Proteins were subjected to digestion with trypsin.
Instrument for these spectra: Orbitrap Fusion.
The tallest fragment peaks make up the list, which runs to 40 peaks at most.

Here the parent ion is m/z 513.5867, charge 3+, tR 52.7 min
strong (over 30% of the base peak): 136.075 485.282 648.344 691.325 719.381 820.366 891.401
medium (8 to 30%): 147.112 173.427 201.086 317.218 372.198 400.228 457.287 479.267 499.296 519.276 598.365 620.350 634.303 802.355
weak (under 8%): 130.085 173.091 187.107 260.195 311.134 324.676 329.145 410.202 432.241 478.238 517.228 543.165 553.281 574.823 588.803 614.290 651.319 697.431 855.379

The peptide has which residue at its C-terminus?
That is lysine (K).

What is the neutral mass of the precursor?
It comes to 1537.738 Da, via (m/z − 1.00728) × 3.

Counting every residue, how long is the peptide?
Its length is 14 residues.

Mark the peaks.
mz,ion
147.112,y1
260.195,y2
317.218,y3
432.241,y4
519.276,y5
634.303,y6
691.325,y7
820.366,y8
891.401,y9
372.198,b3
485.282,b4
648.344,b5
324.676,b5++
719.381,b6
130.085,y1-NH3
802.355,y8-H2O
457.287,a4
620.350,a5
173.091,int(AE-CO)
201.086,int(AE)
136.075,imm. Y

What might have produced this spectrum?
RTNLYAEGDSDGIK 99%

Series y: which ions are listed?
y1, y2, y3, y4, y5, y6, y7, y8 and y9.